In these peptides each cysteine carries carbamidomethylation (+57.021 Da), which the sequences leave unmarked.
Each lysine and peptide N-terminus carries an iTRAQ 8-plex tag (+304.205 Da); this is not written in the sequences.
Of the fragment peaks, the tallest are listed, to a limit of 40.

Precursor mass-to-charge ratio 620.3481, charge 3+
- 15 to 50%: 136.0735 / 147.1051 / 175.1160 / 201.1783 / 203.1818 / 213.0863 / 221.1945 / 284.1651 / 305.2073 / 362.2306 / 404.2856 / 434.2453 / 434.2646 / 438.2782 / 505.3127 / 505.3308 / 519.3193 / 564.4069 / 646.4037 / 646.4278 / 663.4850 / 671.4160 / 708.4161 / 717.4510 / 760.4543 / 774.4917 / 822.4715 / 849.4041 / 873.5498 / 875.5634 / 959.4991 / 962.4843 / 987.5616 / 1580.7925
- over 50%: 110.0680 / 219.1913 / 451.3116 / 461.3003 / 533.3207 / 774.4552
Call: GVPLTQHNLFSSVR (good)
Chemical formula: C76[13C]7H135N24[15N]O23; Monoisotopic mass: 1858.0368 Da; Cleavages seen: 4 of 13; Order taken from the database: P3-Q6, H7-V13
Marked peaks:
* 110.0680 = H immonium
* 175.1160 = y1
* 362.2306 = b1
* 461.3003 = b2
* 959.4991 = y8

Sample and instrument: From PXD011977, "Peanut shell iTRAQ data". The origin of the sample is Arachis hypogaea. Recorded for this sample: run type: fraction series; material: shell; extract: high-pH reversed-phase peptide fraction; itraq channels: mixed treatment conditions. Protease: trypsin. Mass spectrometer used: TripleTOF 5600.